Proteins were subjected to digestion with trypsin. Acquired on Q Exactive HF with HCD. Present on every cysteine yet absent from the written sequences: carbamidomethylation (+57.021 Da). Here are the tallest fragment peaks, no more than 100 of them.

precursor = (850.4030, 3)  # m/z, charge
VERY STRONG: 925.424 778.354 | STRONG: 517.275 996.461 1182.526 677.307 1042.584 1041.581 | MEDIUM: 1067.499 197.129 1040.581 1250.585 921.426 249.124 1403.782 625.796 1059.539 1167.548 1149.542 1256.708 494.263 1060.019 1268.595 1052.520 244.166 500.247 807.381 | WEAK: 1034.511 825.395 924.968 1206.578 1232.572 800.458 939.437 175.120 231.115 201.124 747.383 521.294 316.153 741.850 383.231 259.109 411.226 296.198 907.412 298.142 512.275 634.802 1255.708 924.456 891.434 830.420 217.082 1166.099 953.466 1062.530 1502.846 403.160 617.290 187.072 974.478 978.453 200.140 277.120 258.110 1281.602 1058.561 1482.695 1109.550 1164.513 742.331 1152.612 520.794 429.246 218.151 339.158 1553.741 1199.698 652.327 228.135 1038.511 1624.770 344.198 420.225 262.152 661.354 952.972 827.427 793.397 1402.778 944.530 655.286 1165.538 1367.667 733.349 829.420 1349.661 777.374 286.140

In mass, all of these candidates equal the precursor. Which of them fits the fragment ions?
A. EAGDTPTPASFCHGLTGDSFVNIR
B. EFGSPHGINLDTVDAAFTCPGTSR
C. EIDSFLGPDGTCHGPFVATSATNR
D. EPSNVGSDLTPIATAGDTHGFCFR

B, namely EFGSPHGINLDTVDAAFTCPGTSR. Compare the matched b and y ions: 4 for A, 26 for B, 1 for C and 1 for D.

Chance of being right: 99%
Marked peaks:
y8: 925.424
y7: 778.354
y5: 517.275
y9: 996.461
y11: 1182.526
y6: 677.307
y10: 1067.499
b12-H2O: 1250.585
b9-H2O: 921.426
a2: 249.124
b12-H2O++: 625.796
b11: 1167.548
b11-H2O: 1149.542
b12: 1268.595
b10: 1052.520
y5-NH3: 500.247
b8-H2O: 807.381
b10-H2O: 1034.511
b8: 825.395
b9: 939.437
y1: 175.120
internal-TV: 201.124
internal-DTV: 316.153
b14++: 741.850
b2-H2O: 259.109
y8-H2O: 907.412
internal-DTV-H2O: 298.142
b12++: 634.802
internal-DT: 217.082
b4-H2O: 403.160
internal-DA: 187.072
y9-H2O: 978.453
internal-IN-CO: 200.140
b2: 277.120
internal-DAA: 258.110
y12: 1281.602
b14: 1482.695
y11-H2O: 1164.513
y6++: 339.158
b15: 1553.741
internal-IN: 228.135
b16: 1624.770
y4: 420.225
y2: 262.152
b6: 655.286
b13: 1367.667
b13-H2O: 1349.661
b15++: 777.374
internal-VDA: 286.140